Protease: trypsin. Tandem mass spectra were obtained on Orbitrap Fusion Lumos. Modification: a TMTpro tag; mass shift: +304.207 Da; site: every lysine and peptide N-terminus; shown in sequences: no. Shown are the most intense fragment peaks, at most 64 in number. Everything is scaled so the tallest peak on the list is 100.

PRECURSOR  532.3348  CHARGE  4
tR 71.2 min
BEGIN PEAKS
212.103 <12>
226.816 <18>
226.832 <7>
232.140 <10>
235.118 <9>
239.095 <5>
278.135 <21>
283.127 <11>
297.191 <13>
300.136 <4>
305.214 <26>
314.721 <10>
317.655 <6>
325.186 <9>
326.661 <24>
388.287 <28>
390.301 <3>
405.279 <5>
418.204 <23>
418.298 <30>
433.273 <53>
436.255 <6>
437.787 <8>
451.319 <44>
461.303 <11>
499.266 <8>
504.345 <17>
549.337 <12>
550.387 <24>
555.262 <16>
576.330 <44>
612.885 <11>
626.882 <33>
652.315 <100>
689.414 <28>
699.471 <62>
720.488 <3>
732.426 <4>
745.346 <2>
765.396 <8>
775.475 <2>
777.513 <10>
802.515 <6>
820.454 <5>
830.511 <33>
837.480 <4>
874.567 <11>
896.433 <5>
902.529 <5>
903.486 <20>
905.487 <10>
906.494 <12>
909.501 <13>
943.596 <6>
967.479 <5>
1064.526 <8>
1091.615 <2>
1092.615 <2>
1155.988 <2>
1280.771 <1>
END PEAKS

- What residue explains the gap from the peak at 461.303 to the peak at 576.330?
  A residue mass of 115.027, that of aspartate (D), matches the observed gap of 115.027.

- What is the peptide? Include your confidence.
  GVDIMKPGGLVK
Conf.: confident, 99%

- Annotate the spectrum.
  - internal PGG, 212.103
- intact tag, 305.214
- internal PGGL, 325.186
- y(6)++, 437.787
- y(1), 451.319
- b(2), 461.303
- y(2), 550.387
- b(3), 576.330
- b(6)++, 626.882
- b(4), 689.414
- y(4), 720.488
- b(9)++, 732.426
- y(5), 777.513
- b(5), 820.454
- y(6), 874.567
Probable co-eluting peptide: LLPAMLPHGEGR [z=3] - y(2) 232.140, y(4) 418.204, y(5) 555.262, y(6) 652.315, b(4) 699.471, y(7) 765.396, b(5) 830.511, y(8) 896.433, b(6) 943.596, y(9) 967.479, y(10) 1064.526